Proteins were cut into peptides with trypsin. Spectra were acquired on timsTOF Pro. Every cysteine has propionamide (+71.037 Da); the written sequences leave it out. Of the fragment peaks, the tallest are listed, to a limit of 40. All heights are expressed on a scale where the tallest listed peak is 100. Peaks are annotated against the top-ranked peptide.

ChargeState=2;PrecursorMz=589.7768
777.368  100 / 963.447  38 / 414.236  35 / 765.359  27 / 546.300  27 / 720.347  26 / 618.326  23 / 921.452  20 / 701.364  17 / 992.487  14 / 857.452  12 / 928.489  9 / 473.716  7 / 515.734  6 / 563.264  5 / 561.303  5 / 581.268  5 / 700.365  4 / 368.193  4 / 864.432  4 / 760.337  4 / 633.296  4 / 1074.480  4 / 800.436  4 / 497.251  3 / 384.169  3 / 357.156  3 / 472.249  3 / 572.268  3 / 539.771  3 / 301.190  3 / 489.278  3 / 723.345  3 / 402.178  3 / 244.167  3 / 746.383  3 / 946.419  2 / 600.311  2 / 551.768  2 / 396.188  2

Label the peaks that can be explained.
b3-H2O (384.169), b3 (402.178), y4-NH3 (472.249), y8-NH3^2+ (473.716), y4 (489.278), y5 (546.300), y6 (720.347), y7-NH3 (760.337), y7 (777.368), y8-NH3 (946.419), y8 (963.447)

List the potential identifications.
1) NTWGCGNSLR (99%)

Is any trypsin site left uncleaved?
Missed cleavages: none.

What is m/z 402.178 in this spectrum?
The peak at m/z 402.178 belongs to b3, i.e. the first 3 residues (NTW), charge 1+.

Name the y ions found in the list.
y4, y5, y6, y7 and y8.

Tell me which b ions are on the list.
b3.